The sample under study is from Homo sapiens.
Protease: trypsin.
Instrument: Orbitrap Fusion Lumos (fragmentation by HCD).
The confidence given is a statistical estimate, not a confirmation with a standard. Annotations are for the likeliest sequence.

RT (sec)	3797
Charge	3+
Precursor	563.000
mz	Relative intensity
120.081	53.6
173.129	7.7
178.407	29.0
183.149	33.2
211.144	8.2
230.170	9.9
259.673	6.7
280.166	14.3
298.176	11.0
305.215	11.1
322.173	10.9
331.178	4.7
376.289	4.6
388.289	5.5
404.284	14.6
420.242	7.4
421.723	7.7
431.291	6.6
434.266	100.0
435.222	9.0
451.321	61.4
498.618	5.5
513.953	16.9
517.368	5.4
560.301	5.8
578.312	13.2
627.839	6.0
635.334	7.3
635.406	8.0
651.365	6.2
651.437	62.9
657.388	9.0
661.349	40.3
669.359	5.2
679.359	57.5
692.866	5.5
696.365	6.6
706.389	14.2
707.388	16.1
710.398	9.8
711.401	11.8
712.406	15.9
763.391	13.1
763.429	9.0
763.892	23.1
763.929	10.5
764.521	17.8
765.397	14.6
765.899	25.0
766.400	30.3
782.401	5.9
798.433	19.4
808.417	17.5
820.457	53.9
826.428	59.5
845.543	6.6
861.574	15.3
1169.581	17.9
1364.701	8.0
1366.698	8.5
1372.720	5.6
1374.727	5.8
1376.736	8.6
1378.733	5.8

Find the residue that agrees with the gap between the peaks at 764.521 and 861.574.
A residue mass of 97.053, that of proline (P), matches the observed gap of 97.053.

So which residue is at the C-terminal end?
Lysine [K].

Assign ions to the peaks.
120.081 [Imm-F] | 280.166 [internal PLS-H2O] | 298.176 [internal PLS] | 305.215 [whole tag] | 420.242 [b1] | 431.291 [y5 2+] | 451.321 [y1] | 560.301 [b3-H2O] | 578.312 [b3] | 651.365 [a4] | 651.437 [y3] | 661.349 [b4-H2O] | 679.359 [b4] | 764.521 [y4] | 798.433 [a5] | 808.417 [b5-H2O] | 826.428 [b5] | 861.574 [y5]

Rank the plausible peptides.
[+304.2071]-DGTTFPLSLK[+304.2071] (0.99)

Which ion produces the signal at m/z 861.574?
Assignment for m/z 861.574: y5, i.e. the last 5 residues (PLSLK), charge 1+.

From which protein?
PAS domain-containing serine/threonine-protein kinase (PASK, Q96RG2), residues 305 to 314.

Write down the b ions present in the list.
b1, b3, b4 and b5.